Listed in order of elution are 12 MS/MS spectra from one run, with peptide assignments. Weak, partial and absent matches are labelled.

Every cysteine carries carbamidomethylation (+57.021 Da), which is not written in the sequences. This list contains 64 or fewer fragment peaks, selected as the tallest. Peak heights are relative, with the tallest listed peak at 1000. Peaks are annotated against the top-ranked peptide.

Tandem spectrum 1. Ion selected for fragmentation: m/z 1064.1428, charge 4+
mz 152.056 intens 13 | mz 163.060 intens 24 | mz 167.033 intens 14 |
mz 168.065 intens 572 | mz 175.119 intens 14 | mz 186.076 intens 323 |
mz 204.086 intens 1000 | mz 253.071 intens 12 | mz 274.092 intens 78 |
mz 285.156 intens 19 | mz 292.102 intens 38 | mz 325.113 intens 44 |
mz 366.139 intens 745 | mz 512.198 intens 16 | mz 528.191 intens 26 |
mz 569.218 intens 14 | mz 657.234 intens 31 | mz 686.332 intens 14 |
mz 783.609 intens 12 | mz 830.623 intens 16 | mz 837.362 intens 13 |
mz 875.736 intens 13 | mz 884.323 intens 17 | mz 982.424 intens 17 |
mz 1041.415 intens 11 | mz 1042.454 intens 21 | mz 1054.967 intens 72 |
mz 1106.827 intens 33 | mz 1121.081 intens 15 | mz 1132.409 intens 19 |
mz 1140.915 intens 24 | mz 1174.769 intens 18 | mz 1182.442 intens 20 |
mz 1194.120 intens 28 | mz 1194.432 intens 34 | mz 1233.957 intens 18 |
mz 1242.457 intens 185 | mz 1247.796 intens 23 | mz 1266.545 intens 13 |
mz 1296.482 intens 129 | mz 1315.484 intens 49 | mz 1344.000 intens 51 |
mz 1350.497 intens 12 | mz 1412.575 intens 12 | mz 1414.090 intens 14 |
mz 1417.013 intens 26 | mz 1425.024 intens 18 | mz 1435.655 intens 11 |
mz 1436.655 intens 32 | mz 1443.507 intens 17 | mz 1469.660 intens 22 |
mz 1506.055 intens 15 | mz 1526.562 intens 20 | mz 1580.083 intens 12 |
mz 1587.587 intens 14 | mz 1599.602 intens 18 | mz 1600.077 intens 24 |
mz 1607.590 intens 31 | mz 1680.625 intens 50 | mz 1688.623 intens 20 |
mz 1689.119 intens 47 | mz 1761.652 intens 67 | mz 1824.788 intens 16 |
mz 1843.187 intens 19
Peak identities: no ion series assigned
Leading candidate: not identified
Measured neutral mass: 4252.542 Da

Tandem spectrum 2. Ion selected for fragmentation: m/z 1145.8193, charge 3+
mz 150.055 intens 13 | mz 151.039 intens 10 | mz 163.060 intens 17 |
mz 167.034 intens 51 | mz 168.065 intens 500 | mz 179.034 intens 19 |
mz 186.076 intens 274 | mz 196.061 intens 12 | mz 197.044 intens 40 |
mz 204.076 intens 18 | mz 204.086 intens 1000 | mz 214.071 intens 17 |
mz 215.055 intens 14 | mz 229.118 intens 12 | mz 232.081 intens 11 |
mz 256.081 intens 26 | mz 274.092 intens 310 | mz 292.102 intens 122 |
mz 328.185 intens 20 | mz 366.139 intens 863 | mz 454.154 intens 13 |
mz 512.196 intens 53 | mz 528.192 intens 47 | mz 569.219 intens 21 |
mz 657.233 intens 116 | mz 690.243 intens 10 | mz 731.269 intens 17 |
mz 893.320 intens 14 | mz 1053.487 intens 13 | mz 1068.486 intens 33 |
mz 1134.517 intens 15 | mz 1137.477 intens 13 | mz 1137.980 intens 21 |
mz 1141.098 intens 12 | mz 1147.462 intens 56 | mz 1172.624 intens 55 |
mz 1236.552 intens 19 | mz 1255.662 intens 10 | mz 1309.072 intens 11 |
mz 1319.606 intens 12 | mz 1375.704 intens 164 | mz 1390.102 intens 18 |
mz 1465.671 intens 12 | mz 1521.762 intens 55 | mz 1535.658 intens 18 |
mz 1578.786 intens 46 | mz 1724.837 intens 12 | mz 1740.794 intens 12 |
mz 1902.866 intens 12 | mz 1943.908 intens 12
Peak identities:
229.118	b2
328.185	b3
168.065	ox HexNAc-2H2O
186.076	ox HexNAc-H2O
204.086	ox HexNAc
274.092	ox NeuAc-H2O
292.102	ox NeuAc
366.139	ox HexHexNAc
512.196	ox HexHexNAcFuc
528.192	ox Hex2HexNAc
657.233	ox HexHexNAcNeuAc
1172.624	Y0
1375.704	Y1
1521.762	Y1+Fuc
1578.786	Y2
1724.837	Y2+Fuc
1902.866	Y4
Leading candidate: DLVVQQAGTN(HexNAc5Hex5Fuc1NeuAc1)K (0.90)
Mass error: +0.6 ppm
Measured neutral mass: 3434.436 Da

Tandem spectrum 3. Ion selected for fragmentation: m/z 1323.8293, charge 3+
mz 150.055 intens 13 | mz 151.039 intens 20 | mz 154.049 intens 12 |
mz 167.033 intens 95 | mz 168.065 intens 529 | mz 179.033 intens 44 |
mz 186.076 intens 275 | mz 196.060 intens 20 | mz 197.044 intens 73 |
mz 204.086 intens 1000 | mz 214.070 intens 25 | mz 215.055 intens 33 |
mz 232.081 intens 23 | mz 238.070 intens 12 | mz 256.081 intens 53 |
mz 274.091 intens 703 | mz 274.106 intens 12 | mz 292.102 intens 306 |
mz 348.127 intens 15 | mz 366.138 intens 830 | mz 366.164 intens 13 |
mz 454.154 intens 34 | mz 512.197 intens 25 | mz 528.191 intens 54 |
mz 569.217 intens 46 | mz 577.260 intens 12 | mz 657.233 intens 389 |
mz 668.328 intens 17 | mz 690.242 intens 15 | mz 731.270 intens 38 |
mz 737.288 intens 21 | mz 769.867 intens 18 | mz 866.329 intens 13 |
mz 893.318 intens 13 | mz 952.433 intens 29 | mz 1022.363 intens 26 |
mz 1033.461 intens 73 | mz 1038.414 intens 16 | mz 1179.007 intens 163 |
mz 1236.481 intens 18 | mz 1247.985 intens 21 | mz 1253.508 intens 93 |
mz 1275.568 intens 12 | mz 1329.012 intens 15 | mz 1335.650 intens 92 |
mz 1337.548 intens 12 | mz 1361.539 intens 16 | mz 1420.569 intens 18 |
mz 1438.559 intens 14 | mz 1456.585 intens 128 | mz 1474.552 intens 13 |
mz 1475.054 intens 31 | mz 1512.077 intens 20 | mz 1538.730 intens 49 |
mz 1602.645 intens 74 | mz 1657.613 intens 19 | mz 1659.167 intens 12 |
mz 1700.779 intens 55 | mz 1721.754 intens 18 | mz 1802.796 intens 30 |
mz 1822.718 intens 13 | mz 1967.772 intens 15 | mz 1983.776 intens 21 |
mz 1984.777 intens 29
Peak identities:
577.260	y4
737.288	y5
866.329	y6
1038.414	y8
168.065	ox HexNAc-2H2O
186.076	ox HexNAc-H2O
204.086	ox HexNAc
274.091	ox NeuAc-H2O
292.102	ox NeuAc
366.138	ox HexHexNAc
512.197	ox HexHexNAcFuc
528.191	ox Hex2HexNAc
657.233	ox HexHexNAcNeuAc
1253.508	Y0
1456.585	Y1
1602.645	Y1+Fuc
1983.776	Y4
1984.777	Y4 isotope
Leading candidate: N(HexNAc5Hex6Fuc1NeuAc2)TTAECWDEK (0.90)
Mass error: +0.1 ppm
Measured neutral mass: 3968.466 Da

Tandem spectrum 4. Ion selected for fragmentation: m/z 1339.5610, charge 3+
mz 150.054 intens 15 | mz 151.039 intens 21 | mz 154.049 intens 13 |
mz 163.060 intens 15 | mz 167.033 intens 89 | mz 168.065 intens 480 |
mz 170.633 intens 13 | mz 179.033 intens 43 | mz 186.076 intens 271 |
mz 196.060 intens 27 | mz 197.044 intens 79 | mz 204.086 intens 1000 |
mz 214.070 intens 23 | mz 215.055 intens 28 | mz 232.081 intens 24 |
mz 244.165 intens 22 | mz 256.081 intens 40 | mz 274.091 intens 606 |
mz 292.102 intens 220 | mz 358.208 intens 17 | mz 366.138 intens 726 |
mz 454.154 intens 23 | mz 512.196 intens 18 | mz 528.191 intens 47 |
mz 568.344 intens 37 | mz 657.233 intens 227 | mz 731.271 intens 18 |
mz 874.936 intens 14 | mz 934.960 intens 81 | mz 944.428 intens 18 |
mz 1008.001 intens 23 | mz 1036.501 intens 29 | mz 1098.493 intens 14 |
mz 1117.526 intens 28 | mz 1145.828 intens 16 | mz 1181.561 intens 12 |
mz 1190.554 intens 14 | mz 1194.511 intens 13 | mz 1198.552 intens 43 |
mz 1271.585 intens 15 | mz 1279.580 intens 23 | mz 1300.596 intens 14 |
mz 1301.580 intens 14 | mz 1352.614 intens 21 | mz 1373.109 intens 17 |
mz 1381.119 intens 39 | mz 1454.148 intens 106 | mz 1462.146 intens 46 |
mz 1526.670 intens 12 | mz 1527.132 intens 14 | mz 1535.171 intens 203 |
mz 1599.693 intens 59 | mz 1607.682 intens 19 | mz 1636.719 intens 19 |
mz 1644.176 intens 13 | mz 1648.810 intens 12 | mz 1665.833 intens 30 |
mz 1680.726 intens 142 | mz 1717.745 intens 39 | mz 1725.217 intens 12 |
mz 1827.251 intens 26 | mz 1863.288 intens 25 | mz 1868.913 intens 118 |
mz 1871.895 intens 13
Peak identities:
244.165	y2
358.208	y3
568.344	y5
1181.561	y10
1098.493	b10
168.065	ox HexNAc-2H2O
186.076	ox HexNAc-H2O
204.086	ox HexNAc
274.091	ox NeuAc-H2O
292.102	ox NeuAc
366.138	ox HexHexNAc
512.196	ox HexHexNAcFuc
528.191	ox Hex2HexNAc
657.233	ox HexHexNAcNeuAc
934.960	Y1 2+
1008.001	Y1+Fuc 2+
1036.501	Y2 2+
1117.526	Y3 2+
1198.552	Y4 2+
1279.580	Y5 2+
1665.833	Y0
1868.913	Y1
Leading candidate: VTGLN(HexNAc4Hex5Fuc1NeuAc2)CTTNHPINPK (0.90)
Mass error: +0.1 ppm
Measured neutral mass: 4015.661 Da

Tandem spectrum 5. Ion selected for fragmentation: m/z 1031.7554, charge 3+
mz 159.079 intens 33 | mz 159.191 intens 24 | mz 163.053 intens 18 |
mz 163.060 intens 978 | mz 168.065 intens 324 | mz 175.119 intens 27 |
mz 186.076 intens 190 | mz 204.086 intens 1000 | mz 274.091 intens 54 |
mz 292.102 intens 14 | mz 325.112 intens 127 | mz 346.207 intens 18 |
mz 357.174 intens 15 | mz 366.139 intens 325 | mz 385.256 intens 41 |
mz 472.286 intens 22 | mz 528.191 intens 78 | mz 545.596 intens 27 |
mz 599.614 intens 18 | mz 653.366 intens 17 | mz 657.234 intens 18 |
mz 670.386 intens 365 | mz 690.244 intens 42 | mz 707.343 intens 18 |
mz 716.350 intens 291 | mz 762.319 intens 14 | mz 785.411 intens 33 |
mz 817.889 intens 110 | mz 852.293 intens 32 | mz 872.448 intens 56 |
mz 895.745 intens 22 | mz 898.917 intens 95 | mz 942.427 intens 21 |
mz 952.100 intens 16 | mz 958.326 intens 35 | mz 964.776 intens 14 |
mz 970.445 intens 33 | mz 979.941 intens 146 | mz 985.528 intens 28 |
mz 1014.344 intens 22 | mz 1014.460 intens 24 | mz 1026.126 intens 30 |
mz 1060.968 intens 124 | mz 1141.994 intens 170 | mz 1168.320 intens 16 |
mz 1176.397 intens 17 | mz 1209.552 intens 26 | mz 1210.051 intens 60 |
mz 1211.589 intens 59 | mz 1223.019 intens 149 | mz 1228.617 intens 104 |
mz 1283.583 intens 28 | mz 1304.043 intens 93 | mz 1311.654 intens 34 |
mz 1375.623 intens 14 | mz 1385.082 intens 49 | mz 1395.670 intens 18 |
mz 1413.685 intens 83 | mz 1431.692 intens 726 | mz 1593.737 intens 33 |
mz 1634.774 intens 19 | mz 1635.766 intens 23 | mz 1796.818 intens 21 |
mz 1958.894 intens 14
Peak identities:
175.119	y1
385.256	y3
472.286	y4
670.386	y6
785.411	y7
872.448	y8
985.528	y9
357.174	b3
653.366	y6-NH3
168.065	ox HexNAc-2H2O
186.076	ox HexNAc-H2O
204.086	ox HexNAc
366.139	ox HexHexNAc
528.191	ox Hex2HexNAc
545.596	Y2 3+
599.614	Y3 3+
716.350	Y1 2+
817.889	Y2 2+
898.917	Y3 2+
979.941	Y4 2+
1060.968	Y5 2+
1228.617	Y0
1431.692	Y1
1634.774	Y2
1796.818	Y3
1958.894	Y4
1635.766	Y2 isotope
Leading candidate: ENISDPTSPLR plus an N-glycan near 1865 Da; its composition is open (0.90)
Measured neutral mass: 3092.244 Da

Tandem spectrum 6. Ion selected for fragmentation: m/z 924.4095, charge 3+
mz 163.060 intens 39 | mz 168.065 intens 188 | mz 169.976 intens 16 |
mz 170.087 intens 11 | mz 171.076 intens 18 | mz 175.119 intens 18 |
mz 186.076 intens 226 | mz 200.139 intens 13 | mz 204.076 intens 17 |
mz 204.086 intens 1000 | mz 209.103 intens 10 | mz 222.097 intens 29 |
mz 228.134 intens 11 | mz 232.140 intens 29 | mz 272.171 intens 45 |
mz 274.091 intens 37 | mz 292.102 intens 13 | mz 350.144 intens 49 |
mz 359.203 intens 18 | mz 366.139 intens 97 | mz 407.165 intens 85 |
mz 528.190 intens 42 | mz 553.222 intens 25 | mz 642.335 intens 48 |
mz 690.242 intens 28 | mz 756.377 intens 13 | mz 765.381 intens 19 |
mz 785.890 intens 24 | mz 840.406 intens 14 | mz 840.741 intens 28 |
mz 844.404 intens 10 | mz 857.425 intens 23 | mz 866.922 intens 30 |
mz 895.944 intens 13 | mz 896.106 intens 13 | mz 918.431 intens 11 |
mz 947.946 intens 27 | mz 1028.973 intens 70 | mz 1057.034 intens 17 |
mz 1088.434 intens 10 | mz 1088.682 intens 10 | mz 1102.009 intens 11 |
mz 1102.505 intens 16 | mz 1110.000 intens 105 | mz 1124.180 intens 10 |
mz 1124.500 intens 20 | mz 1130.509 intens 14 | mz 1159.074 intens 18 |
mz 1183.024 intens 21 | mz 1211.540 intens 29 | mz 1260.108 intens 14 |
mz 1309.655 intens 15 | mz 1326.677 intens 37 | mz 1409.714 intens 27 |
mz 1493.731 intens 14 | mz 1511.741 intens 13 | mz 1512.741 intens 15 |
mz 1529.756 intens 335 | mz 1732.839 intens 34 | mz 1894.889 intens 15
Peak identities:
175.119	y1
272.171	y2
359.203	y3
642.335	y5
756.377	y6
857.425	y7
840.406	y7-NH3
765.381	b7-NH3
168.065	ox HexNAc-2H2O
186.076	ox HexNAc-H2O
204.086	ox HexNAc
366.139	ox HexHexNAc
528.190	ox Hex2HexNAc
866.922	Y2 2+
947.946	Y3 2+
1028.973	Y4 2+
1110.000	Y5 2+
1326.677	Y0
1529.756	Y1
1732.839	Y2
1894.889	Y3
200.139	internal NI-CO
228.134	internal NI
Leading candidate: LENITNPWSPR, glycosylated (about 1445 Da of glycan, composition uncertain) (0.90)
Measured neutral mass: 2770.207 Da

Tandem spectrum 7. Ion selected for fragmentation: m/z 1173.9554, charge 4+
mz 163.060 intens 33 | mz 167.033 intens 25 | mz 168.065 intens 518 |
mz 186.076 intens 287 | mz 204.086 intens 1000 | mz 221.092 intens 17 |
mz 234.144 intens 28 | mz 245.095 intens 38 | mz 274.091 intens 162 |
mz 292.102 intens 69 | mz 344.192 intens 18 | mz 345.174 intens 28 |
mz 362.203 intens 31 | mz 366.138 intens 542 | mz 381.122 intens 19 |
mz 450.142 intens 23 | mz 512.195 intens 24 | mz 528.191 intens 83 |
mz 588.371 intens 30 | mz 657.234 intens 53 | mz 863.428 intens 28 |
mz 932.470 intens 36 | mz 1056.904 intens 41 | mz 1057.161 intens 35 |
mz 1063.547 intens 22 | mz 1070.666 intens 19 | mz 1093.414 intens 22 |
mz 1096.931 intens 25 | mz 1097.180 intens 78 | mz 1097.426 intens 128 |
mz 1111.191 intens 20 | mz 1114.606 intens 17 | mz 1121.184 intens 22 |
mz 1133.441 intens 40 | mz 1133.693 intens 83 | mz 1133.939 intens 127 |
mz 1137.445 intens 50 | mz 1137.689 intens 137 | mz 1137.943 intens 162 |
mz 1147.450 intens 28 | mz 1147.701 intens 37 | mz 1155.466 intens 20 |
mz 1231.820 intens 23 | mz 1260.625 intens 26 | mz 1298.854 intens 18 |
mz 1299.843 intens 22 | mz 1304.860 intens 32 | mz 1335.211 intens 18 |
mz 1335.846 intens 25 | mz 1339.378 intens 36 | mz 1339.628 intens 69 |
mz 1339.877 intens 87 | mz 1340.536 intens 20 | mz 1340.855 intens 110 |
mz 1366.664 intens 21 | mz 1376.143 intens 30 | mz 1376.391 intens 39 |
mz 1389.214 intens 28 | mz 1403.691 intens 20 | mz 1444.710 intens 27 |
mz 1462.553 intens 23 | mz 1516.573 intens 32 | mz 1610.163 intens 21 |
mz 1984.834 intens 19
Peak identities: no ion series assigned
Leading candidate: no confident match
Measured neutral mass: 4691.792 Da

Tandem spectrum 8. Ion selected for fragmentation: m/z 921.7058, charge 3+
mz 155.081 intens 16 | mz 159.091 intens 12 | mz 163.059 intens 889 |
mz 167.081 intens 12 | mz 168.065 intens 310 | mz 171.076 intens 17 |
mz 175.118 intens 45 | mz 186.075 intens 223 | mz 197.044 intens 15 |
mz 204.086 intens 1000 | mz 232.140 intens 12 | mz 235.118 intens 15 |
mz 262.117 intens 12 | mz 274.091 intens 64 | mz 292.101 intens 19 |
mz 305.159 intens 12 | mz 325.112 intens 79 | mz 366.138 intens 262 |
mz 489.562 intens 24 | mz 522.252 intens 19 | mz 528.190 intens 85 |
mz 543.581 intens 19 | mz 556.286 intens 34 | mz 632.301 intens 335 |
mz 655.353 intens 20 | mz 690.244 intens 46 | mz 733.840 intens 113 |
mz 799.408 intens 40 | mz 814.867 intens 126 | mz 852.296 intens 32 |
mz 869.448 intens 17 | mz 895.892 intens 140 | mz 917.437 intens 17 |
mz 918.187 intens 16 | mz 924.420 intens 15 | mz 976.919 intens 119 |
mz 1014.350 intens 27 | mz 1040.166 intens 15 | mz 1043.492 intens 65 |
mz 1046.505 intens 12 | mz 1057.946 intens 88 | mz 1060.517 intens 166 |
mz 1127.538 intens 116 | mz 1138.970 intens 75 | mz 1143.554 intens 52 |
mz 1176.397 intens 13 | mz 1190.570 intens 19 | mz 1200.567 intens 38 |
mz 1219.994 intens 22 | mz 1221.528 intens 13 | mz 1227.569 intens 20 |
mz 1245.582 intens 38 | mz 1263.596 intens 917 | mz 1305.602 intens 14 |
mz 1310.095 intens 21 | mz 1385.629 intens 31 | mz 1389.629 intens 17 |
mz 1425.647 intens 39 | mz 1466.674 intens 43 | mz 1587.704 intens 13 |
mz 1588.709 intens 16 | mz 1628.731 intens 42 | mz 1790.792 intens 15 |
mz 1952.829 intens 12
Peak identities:
175.118	y1
556.286	y4
655.353	y5
799.408	y7
262.117	b2
305.159	y2-NH3
168.065	ox HexNAc-2H2O
186.075	ox HexNAc-H2O
204.086	ox HexNAc
366.138	ox HexHexNAc
489.562	Y2 3+
528.190	ox Hex2HexNAc
543.581	Y3 3+
632.301	Y1 2+
733.840	Y2 2+
814.867	Y3 2+
895.892	Y4 2+
976.919	Y5 2+
1060.517	Y0
1263.596	Y1
1466.674	Y2
1628.731	Y3
1790.792	Y4
1952.829	Y5
Leading candidate: FNGSVSFFR carrying about 1703 Da of N-glycan of unsettled composition (0.90)
Measured neutral mass: 2762.096 Da

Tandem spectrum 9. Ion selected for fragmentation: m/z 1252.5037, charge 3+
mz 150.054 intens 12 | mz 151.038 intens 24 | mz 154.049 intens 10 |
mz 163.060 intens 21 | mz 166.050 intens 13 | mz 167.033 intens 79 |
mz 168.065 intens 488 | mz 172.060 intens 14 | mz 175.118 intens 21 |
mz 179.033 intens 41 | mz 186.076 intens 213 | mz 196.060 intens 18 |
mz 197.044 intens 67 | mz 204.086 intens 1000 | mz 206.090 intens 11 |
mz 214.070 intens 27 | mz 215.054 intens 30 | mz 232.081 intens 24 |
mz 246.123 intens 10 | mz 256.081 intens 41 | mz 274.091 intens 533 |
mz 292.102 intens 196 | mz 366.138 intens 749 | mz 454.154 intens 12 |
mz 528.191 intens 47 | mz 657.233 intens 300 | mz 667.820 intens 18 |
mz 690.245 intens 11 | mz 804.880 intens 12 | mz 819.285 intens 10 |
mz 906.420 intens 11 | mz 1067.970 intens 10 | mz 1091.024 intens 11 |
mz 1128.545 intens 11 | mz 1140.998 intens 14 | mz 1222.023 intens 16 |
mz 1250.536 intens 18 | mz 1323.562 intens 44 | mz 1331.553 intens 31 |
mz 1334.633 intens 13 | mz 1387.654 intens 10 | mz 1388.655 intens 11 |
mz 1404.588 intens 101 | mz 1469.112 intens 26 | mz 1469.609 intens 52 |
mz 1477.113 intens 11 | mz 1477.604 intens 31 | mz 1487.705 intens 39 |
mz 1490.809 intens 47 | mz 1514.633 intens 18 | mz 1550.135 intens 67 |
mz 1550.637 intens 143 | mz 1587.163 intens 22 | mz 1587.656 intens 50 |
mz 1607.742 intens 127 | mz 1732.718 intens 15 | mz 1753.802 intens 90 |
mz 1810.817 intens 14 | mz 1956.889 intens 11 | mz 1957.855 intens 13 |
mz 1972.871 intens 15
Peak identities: no ion series assigned
Leading candidate: none found
Measured neutral mass: 3754.489 Da

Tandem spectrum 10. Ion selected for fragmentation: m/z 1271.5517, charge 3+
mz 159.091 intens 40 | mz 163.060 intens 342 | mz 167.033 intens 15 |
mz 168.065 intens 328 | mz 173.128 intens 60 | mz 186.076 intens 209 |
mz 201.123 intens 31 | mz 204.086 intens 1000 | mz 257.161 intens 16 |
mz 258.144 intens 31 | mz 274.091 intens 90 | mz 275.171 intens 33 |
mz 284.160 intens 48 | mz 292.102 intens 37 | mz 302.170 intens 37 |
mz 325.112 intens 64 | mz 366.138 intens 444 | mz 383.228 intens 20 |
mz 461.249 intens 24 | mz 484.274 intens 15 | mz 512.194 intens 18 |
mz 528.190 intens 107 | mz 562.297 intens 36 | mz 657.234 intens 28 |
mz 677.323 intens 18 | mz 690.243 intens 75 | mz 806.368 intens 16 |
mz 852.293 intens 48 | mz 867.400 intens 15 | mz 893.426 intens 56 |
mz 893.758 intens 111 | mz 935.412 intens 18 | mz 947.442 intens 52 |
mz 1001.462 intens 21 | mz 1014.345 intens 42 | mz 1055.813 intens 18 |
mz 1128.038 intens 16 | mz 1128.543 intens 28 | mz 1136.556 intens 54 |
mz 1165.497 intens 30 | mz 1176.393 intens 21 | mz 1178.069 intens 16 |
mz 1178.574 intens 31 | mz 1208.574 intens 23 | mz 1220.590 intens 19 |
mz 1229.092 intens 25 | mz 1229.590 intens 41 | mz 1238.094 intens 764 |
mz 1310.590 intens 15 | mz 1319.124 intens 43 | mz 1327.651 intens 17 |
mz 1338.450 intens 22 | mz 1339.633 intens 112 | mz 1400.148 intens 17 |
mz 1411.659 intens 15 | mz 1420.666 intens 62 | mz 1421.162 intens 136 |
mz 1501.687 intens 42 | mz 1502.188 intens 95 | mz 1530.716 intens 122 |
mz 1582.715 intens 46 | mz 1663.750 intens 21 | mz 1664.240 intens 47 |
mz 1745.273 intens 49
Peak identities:
275.171	y2
461.249	y3
562.297	y4
677.323	y5
806.368	y6
935.412	y7
1165.497	y9
201.123	b2
302.170	b3
257.161	y2-H2O
258.144	y2-NH3
1582.715	y13-H2O
284.160	b3-H2O
383.228	b4-H2O
484.274	b5-H2O
173.128	a2
168.065	ox HexNAc-2H2O
186.076	ox HexNAc-H2O
204.086	ox HexNAc
366.138	ox HexHexNAc
528.190	ox Hex2HexNAc
893.426	Y2 3+
947.442	Y3 3+
1001.462	Y4 3+
1136.556	Y0 2+
1238.094	Y1 2+
1339.633	Y2 2+
1420.666	Y3 2+
1501.687	Y4 2+
159.091	Imm-W
893.758	Y2 3+ isotope
1421.162	Y3 2+ isotope
1502.188	Y4 2+ isotope
Leading candidate: SITVTLGAHNITEEEDTWQK plus an N-glycan near 1541 Da; its composition is open (0.90)
Measured neutral mass: 3811.633 Da

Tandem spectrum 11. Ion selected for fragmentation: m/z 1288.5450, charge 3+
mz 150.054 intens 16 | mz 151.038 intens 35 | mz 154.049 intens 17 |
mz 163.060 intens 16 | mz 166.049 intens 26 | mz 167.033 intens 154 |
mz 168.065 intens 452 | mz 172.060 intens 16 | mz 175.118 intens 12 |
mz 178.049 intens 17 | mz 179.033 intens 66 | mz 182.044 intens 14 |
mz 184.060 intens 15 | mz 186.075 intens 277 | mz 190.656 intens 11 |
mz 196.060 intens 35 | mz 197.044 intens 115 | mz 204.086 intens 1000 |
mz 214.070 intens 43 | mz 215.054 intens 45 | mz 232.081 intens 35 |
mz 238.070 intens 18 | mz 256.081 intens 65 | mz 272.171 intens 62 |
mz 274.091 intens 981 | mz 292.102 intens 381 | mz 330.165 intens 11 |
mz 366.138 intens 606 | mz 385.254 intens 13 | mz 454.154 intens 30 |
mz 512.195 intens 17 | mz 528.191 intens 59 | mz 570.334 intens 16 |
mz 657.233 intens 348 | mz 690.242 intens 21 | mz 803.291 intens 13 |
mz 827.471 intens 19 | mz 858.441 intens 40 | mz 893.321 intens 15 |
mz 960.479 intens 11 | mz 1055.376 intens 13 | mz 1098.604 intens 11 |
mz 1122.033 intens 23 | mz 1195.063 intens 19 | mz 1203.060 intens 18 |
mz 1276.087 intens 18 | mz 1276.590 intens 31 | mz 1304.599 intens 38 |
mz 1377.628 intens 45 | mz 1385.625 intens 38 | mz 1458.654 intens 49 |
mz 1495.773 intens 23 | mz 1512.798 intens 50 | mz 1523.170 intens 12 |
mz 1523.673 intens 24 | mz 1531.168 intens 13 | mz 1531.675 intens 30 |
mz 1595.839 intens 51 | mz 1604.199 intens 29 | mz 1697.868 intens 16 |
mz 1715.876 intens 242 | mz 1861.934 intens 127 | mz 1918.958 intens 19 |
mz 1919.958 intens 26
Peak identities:
175.118	y1
272.171	y2
385.254	y3
570.334	y5
827.471	y8
330.165	b3
168.065	ox HexNAc-2H2O
186.075	ox HexNAc-H2O
204.086	ox HexNAc
274.091	ox NeuAc-H2O
292.102	ox NeuAc
366.138	ox HexHexNAc
512.195	ox HexHexNAcFuc
528.191	ox Hex2HexNAc
657.233	ox HexHexNAcNeuAc
858.441	Y1 2+
1122.033	Y4 2+
1203.060	Y5 2+
1512.798	Y0
1715.876	Y1
1861.934	Y1+Fuc
1918.958	Y2
1919.958	Y2 isotope
Leading candidate: ITDIEN(HexNAc4Hex5Fuc1NeuAc2)GSLANIPR (0.90)
Mass error: -3.0 ppm
Measured neutral mass: 3862.613 Da

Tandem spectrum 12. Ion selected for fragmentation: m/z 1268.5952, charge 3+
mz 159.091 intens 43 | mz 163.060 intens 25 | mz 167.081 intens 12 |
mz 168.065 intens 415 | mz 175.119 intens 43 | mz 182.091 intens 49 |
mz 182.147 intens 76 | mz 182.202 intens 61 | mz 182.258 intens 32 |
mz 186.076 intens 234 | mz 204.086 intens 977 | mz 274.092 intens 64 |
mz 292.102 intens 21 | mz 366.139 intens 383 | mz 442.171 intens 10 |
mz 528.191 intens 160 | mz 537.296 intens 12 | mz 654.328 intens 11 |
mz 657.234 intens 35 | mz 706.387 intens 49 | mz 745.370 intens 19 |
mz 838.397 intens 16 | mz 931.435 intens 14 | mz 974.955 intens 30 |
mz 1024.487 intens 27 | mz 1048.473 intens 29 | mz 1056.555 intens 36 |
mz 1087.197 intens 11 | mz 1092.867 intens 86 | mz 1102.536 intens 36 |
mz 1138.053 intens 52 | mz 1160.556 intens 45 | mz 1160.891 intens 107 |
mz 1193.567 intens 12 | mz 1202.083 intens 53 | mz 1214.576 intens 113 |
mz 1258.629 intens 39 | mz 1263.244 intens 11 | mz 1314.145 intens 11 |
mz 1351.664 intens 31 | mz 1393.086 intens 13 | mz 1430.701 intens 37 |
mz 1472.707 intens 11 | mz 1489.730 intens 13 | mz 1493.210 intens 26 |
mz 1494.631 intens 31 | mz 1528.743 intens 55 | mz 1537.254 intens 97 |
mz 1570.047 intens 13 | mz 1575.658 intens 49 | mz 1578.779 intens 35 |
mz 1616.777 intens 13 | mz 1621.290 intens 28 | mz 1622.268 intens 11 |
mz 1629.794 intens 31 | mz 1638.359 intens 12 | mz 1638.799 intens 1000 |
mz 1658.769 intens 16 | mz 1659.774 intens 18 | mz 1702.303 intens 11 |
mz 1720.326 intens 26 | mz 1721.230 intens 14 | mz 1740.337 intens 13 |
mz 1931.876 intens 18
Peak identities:
175.119	y1
706.387	y6
537.296	y9 2+
1489.730	y13
745.370	y13 2+
838.397	y15 2+
931.435	y16 2+
974.955	y17 2+
1024.487	y18 2+
1102.536	y20 2+
1138.053	y21 2+
1202.083	y22 2+
1258.629	y23 2+
1351.664	y24 2+
1430.701	y26 2+
1056.555	y9-NH3
1472.707	y13-NH3
1658.769	y15-NH3
1931.876	y17-NH3
1193.567	y22-NH3 2+
654.328	b6-NH3
168.065	ox HexNAc-2H2O
186.076	ox HexNAc-H2O
204.086	ox HexNAc
366.139	ox HexHexNAc
528.191	ox Hex2HexNAc
1092.867	Y1 3+
1160.556	Y2 3+
1214.576	Y3 3+
1537.254	Y0 2+
1638.799	Y1 2+
1740.337	Y2 2+
159.091	Imm-W
1160.891	Y2 3+ isotope
1659.774	y15-NH3 isotope
Leading candidate: VNGTWLQAGVVSWGEGCAQPNRPGIYTR plus an N-glycan near 730 Da; its composition is open (0.90)
Measured neutral mass: 3802.764 Da

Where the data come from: The protein sample was treated with trypsin for digestion. Fragmentation: HCD.